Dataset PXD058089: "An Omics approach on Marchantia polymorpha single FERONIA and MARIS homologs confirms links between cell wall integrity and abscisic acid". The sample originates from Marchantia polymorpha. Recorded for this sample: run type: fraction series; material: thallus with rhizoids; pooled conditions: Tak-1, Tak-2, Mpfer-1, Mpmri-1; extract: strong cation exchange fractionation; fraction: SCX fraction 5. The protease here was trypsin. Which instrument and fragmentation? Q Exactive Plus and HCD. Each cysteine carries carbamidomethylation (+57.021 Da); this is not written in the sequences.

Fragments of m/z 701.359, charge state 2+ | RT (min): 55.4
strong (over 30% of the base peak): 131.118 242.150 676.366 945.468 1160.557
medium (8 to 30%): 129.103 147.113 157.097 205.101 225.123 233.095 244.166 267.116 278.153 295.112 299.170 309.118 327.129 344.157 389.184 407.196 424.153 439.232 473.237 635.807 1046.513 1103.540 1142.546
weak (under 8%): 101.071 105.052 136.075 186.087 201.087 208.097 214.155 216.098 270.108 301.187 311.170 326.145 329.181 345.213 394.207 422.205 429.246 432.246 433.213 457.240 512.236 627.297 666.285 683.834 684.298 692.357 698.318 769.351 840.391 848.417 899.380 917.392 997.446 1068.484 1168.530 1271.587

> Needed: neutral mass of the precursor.
Multiplying (m/z − 1.00728) by 2 gives a neutral mass of 1400.703 Da.

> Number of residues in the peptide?
Peptide length = 14 residues.

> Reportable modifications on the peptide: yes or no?
Negative.

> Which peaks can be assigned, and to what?
y1: 147.11
y2: 244.17
y3: 345.21
y4: 432.25
y6: 676.37
y8: 848.42
y9: 945.47
y9 2+: 473.24
y10: 1046.51
y11: 1103.54
y12: 1160.56
b2: 242.15
b3: 299.17
b5: 457.24
y1-H2O: 129.10
y12-H2O: 1142.55
y13-NH3: 1271.59
y13-H2O 2+: 635.81
b2-NH3: 225.12
b5-H2O: 439.23
a2: 214.16
a5: 429.25
internal QG: 186.09
internal GGT: 216.10
internal PGD: 270.11
internal QGGT: 344.16
imm. Q: 101.07

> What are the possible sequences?
LQGGTPGDPFSTPK [good]
Probably co-isolated: TMAEQAAWDYSK (2+, m/z 700.81): b2 233.10, y4 512.24, y5 698.32, y6 769.35, y7 840.39, y10 1168.53